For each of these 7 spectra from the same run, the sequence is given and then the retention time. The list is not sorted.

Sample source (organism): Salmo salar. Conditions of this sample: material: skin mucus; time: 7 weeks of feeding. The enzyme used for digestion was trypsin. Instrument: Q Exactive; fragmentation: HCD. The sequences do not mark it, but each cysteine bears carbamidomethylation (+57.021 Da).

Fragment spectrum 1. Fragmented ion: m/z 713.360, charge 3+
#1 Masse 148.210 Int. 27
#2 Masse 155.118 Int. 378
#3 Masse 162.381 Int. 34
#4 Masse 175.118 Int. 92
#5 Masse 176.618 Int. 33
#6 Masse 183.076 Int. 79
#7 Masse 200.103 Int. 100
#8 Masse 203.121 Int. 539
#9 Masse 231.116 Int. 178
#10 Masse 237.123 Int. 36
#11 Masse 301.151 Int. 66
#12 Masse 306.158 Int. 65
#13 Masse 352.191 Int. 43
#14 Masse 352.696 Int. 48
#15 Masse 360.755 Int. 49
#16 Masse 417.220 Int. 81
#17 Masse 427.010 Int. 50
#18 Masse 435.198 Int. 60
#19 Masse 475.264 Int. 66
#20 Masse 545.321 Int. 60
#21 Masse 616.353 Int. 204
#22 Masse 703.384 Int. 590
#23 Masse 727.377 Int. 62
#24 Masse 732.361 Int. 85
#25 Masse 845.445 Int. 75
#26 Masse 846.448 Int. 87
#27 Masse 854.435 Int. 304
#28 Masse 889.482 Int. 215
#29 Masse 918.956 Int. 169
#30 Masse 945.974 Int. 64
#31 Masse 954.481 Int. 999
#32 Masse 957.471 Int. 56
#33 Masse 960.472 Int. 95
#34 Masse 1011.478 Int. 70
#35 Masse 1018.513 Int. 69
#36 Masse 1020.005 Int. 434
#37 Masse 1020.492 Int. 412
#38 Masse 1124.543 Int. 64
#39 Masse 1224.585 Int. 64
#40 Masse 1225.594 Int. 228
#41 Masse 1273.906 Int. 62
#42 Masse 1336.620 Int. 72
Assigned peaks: 175.118 y1 | 203.121 a2 | 231.116 b2 | 352.191 y6^2 | 417.220 y3 | 545.321 y4 | 616.353 y5 | 703.384 y6 | 845.445 y14-H2O^2 | 854.435 y14^2 | 889.482 y8 | 918.956 y15^2 | 945.974 y16-NH3^2 | 954.481 y16^2 | 957.471 b8 | 1011.478 y17-NH3^2 | 1018.513 y9 | 1020.005 y17^2 | 1336.620 b11
Assignment: VMAEIREQYESVSAKNQR [99%]
RT (min): 23.0

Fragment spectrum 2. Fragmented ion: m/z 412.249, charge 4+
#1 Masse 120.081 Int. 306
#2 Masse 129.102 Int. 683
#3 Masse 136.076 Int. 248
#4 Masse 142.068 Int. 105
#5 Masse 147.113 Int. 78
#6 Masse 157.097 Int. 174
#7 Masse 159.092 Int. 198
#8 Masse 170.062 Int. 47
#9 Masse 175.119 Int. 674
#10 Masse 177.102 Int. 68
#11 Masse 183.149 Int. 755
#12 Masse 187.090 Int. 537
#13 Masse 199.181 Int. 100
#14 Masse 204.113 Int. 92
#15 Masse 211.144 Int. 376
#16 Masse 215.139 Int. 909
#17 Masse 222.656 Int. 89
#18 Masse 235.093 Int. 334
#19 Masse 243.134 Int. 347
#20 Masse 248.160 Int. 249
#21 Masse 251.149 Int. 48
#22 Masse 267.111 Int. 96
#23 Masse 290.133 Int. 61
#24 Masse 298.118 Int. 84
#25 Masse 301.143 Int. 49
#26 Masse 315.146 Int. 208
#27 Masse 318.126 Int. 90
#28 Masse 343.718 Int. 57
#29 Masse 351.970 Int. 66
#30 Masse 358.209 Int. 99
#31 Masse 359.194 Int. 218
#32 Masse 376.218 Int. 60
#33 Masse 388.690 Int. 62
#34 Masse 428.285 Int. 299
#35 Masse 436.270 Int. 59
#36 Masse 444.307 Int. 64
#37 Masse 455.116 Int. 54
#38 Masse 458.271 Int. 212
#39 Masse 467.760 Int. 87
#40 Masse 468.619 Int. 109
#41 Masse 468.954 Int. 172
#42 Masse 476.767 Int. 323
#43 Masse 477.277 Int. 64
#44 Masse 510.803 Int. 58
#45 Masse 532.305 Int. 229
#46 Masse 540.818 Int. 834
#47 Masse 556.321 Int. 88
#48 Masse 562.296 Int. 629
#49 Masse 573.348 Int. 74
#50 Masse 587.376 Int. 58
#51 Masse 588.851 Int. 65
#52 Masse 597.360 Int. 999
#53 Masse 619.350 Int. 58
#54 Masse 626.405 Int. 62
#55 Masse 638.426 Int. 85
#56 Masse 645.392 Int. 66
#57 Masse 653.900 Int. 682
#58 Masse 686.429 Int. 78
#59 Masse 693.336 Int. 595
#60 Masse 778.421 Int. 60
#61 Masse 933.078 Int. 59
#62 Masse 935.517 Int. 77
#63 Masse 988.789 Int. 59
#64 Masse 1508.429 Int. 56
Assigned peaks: 175.119 y1 | 183.149 PL-CO internal | 211.144 PL internal | 215.139 a2 | 222.656 y3^2 | 243.134 b2 | 251.149 HI internal | 267.111 EH internal | 343.718 y5^2 | 436.270 y10^3 | 444.307 y3 | 467.760 y7-H2O^2 | 468.619 y11^3 | 468.954 y11^3 iso1 | 476.767 y7^2 | 532.305 y8-NH3^2 | 540.818 y8^2 | 556.321 y4-NH3 | 573.348 y4 | 588.851 y9-NH3^2 | 597.360 y9^2 | 645.392 y10-NH3^2 | 653.900 y10^2 | 686.429 y5
Assignment: LEPLIKEHIELRR [99%]
RT (min): 25.0

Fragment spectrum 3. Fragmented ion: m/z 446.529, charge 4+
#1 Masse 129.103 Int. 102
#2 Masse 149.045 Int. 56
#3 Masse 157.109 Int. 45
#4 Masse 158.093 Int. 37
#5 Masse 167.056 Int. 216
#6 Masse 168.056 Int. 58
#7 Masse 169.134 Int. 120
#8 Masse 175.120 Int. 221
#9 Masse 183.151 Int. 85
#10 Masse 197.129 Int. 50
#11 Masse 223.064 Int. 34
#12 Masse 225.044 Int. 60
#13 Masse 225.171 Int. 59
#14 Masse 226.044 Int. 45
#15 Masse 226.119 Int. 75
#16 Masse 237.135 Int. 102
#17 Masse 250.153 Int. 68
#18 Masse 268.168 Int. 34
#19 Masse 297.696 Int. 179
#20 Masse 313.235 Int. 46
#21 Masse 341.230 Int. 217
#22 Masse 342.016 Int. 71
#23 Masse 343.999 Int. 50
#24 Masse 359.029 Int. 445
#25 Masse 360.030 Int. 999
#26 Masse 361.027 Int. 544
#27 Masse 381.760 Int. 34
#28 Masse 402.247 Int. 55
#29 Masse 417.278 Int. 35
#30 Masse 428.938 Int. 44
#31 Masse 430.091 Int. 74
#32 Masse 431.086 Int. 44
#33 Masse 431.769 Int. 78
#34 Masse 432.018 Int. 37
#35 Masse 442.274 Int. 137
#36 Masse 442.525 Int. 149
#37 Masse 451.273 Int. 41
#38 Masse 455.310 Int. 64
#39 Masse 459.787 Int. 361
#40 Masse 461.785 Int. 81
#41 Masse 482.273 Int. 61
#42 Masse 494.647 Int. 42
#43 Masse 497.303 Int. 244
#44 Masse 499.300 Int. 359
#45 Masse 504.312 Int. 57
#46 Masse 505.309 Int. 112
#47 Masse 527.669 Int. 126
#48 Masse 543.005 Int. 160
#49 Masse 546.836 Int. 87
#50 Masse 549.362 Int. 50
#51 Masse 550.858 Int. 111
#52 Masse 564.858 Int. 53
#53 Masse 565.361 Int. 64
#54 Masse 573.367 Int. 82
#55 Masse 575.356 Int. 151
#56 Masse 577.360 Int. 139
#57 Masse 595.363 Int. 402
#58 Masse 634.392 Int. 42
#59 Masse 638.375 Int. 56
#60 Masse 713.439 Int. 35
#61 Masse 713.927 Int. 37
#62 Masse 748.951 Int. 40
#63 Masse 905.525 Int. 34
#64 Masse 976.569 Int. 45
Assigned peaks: 157.109 y1-H2O | 158.093 y1-NH3 | 169.134 PV-CO internal | 175.120 y1 | 197.129 PV internal | 226.119 PQ internal | 250.153 y4^2 | 268.168 PVA internal | 297.696 b5^2 | 313.235 a3 | 341.230 b3 | 402.247 y3 | 428.938 b12^3 | 442.274 precursor-NH3^4 | 442.525 precursor-NH3^4 iso1 | 451.273 b9-NH3^2 | 459.787 b9^2 | 461.785 y8^2 | 482.273 y4-NH3 | 497.303 y9^2 | 499.300 y4 | 505.309 y14^3 | 543.005 y15^3 | 546.836 y10^2 | 564.858 b11^2 | 565.361 b11^2 iso1 | 577.360 b5-NH3 | 595.363 y11^2 | 634.392 b12-NH3^2 | 638.375 y5-NH3 | 748.951 y14-NH3^2 | 976.569 y9-NH3
Assignment: RIAPRPVAGPLRPQVR [99%]
RT (min): 16.5

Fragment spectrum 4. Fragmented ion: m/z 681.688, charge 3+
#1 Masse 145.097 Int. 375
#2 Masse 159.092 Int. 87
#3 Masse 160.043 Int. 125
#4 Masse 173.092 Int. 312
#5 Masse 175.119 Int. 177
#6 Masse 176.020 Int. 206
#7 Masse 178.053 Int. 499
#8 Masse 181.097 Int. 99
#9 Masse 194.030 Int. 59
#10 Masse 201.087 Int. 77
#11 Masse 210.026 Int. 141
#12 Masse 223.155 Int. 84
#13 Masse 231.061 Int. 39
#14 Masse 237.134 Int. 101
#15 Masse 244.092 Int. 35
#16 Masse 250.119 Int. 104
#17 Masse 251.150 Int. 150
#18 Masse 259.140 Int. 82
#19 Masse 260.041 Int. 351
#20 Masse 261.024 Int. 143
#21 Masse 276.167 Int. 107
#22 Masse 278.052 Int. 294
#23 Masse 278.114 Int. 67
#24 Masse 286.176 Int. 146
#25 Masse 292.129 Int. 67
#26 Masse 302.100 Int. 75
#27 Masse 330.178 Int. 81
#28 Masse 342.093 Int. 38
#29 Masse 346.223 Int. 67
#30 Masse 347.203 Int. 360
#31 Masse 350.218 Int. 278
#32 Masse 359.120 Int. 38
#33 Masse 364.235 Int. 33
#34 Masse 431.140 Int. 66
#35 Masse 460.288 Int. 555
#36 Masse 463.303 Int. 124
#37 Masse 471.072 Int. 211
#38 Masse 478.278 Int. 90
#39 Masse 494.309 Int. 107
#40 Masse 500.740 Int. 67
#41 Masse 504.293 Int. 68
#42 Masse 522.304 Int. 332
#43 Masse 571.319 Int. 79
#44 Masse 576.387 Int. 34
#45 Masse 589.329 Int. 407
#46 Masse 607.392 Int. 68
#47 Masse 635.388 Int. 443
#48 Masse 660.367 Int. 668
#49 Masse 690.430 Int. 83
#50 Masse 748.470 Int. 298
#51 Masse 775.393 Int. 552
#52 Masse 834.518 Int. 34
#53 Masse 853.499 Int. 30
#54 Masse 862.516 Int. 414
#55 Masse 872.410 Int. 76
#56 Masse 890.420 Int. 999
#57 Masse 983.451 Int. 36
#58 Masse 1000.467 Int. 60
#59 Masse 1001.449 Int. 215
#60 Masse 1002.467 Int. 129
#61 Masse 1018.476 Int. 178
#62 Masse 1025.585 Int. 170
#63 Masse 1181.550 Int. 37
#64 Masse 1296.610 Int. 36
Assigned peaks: 145.097 a2 | 173.092 b2 | 175.119 y1 | 201.087 AE internal | 223.155 HL-CO internal | 231.061 DD internal | 237.134 VH internal | 244.092 QD internal | 250.119 NY-CO internal | 251.150 HL internal | 259.140 y2-NH3 | 276.167 y2 | 278.114 NY internal | 286.176 b3 | 292.129 YQ internal | 302.100 DDA internal | 330.178 y3-NH3 | 347.203 y3 | 350.218 IVH internal | 359.120 QDD internal | 364.235 HLI internal | 431.140 DDAE internal | 460.288 y4 | 463.303 IVHL internal | 478.278 HLIN internal | 494.309 a5 | 500.740 y9-H2O^2 | 504.293 b5-H2O | 522.304 b5 | 571.319 y5-H2O | 589.329 y5 | 607.392 a6 | 635.388 b6 | 660.367 y6 | 748.470 b7 | 775.393 y7 | 834.518 a8 | 862.516 b8 | 872.410 y8-H2O | 890.420 y8 | 1000.467 y9-H2O | 1001.449 y9-NH3 | 1018.476 y9 | 1025.585 b9 | 1181.550 y10
Assignment: TAIVHLINYQDDAELATR [99%]
RT (min): 38.4

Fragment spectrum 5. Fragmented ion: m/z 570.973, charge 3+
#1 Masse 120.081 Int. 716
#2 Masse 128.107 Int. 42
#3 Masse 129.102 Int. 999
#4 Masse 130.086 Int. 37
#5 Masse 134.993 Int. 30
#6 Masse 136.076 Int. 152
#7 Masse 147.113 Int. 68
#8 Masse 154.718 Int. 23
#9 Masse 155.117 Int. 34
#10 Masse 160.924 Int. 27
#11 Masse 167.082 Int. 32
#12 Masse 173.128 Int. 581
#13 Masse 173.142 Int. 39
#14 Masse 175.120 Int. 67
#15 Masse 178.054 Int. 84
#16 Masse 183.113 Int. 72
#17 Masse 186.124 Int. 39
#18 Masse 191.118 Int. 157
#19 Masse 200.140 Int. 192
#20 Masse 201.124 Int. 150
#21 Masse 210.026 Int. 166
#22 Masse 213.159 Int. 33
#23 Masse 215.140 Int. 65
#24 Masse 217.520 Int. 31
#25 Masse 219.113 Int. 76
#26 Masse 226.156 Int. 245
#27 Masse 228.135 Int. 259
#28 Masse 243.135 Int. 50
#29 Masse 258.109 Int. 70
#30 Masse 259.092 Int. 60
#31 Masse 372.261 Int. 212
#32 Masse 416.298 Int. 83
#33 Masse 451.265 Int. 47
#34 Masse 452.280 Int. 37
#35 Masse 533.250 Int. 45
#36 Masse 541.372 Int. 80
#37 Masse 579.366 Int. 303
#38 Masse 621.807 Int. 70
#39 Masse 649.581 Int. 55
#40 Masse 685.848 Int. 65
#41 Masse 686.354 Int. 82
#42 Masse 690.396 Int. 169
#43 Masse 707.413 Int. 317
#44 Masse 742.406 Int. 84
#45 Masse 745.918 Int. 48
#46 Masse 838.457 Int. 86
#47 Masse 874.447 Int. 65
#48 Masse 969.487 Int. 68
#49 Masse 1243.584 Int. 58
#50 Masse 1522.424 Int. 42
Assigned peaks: 129.102 y1-H2O | 130.086 y1-NH3 | 136.076 Y immonium | 147.113 y1 | 200.140 a2 | 226.156 b4-H2O^2 | 228.135 b2 | 416.298 y3 | 452.280 b4-NH3 | 579.366 y4 | 621.807 y10^2 | 685.848 y11^2 | 686.354 y11^2 iso1 | 690.396 y5-NH3 | 707.413 y5 | 742.406 b7 | 838.457 y6 | 969.487 y7
Assignment: INIKASDMMQYLRK [99%]
RT (min): 35.6

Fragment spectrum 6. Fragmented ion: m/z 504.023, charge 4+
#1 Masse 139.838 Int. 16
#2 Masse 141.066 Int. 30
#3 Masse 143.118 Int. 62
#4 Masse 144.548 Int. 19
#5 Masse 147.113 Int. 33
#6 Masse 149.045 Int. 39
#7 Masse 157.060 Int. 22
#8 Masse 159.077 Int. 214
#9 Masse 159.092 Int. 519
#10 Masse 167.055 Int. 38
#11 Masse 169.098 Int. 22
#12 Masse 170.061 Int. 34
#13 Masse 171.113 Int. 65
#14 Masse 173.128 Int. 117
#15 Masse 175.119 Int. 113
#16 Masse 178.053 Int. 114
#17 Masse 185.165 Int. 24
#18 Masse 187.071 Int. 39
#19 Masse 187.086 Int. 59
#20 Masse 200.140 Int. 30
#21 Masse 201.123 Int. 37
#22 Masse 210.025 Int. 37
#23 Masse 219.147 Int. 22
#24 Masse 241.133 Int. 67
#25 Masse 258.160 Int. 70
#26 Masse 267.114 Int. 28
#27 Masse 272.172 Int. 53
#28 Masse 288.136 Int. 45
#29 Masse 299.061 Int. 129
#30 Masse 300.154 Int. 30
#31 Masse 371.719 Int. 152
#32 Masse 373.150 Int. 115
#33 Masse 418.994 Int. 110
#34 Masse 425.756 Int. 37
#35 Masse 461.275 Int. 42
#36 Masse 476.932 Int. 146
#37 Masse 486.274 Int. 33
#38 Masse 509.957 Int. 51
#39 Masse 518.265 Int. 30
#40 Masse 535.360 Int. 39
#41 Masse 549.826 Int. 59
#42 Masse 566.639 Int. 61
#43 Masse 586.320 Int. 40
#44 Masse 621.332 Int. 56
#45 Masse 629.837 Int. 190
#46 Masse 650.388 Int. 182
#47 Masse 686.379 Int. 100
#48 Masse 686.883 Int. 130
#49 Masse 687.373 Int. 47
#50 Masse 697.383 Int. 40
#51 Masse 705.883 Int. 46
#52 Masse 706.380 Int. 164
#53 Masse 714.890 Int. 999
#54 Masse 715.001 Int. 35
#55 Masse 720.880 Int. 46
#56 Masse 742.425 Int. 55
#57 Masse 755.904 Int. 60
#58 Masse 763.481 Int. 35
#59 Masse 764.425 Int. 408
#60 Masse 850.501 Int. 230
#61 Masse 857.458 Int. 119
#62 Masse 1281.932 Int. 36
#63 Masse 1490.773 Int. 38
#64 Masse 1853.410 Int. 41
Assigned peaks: 143.118 a2 | 159.077 GE-CO internal | 159.092 W immonium | 171.113 b2 | 175.119 y1 | 187.071 GE internal | 272.172 y2 | 300.154 b3 | 371.719 y6^2 | 373.150 GEW internal | 476.932 y12^3 | 509.957 y13^3 | 549.826 y9^2 | 629.837 y10^2 | 686.379 y11^2 | 686.883 y11^2 iso1 | 705.883 y12-H2O^2 | 706.380 y12-NH3^2 | 714.890 y12^2 | 742.425 y6 | 755.904 y13-NH3^2 | 764.425 y13^2 | 857.458 y7
Assignment: LGEWVGLCKIDREGKPR [99%]
RT (min): 26.5

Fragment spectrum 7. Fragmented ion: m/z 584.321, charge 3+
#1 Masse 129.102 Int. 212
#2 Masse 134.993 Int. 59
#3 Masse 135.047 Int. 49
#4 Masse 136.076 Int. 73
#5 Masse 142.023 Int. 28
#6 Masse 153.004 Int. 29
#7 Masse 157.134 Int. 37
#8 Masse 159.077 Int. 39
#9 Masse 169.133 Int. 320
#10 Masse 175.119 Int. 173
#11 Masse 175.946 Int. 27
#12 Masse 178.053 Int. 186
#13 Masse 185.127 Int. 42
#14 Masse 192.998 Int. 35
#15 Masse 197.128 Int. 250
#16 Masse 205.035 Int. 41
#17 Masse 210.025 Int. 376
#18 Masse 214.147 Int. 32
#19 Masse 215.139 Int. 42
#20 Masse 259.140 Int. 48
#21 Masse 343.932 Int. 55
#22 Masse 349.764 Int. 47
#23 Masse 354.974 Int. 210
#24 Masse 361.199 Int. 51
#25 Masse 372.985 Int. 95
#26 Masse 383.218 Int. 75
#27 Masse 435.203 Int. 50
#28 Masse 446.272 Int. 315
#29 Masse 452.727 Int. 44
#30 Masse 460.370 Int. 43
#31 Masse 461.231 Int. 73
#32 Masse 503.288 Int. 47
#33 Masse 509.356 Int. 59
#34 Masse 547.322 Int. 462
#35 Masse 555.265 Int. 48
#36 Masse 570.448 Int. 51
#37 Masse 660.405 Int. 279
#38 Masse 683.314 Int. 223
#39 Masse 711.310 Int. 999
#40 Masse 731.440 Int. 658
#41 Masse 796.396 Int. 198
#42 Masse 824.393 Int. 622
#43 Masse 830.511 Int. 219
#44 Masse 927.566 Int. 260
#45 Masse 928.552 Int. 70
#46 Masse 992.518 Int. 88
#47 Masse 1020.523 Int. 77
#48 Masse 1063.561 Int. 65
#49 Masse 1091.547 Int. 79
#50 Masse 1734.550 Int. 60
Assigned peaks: 136.076 Y immonium | 157.134 AL-CO internal | 159.077 TG internal | 169.133 PV-CO internal | 175.119 y1 | 185.127 AL internal | 197.128 PV internal | 215.139 LT internal | 259.140 y2-NH3 | 435.203 b3 | 446.272 y4 | 461.231 b7^2 | 547.322 y5 | 660.405 y6 | 683.314 a5 | 711.310 b5 | 731.440 y7 | 796.396 a6 | 824.393 b6 | 830.511 y8 | 927.566 y9 | 992.518 a8 | 1020.523 b8 | 1063.561 a9 | 1091.547 b9
Assignment: YRDFEIPVALTGLTR [99%]
RT (min): 48.1